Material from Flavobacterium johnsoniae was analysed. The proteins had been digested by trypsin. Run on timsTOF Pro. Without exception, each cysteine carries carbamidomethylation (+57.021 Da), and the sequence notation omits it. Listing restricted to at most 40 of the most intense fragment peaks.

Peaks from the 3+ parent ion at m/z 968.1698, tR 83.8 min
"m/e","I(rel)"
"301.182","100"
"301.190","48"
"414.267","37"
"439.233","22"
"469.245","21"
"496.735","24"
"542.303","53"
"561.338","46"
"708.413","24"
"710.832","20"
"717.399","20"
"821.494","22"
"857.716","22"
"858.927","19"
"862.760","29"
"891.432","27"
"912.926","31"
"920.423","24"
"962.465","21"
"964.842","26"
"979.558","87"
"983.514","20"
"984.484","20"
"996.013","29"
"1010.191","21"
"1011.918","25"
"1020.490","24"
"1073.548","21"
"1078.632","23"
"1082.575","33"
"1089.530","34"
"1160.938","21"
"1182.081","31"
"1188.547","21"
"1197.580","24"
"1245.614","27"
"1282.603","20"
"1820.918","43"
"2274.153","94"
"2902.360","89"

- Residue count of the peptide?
  It has 27 residues.

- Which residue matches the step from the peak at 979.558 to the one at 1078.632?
  Observed 99.074, residue mass 99.068, matched to valine (V).

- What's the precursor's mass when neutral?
  A neutral mass of 2901.488 Da follows from (m/z − 1.00728) × 3.

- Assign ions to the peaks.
  y3 +PGK 301.190
y4 +L 414.267
y5 +F 561.338
y6 +F 708.413
y7 +L 821.494
y9 +GT 979.558
y10 +V 1078.632
y17 1820.918
y19++ +AV 996.013
y21 +PW 2274.153
b5 542.303
b9 983.514
b10 +V 1082.575
b11 +D 1197.580

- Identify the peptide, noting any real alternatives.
  LSPLMSPWAVDAQGNEQVGTLFFLPGK
Estimated confidence: firm
Also possible: -

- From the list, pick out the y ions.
  y3, y4, y5, y6, y7, y9, y10, y17, y19 and y21.

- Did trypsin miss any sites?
  Count: 0.

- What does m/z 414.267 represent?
  At m/z 414.267 the ion is y4, which denotes the last 4 residues (LPGK), charge 1+.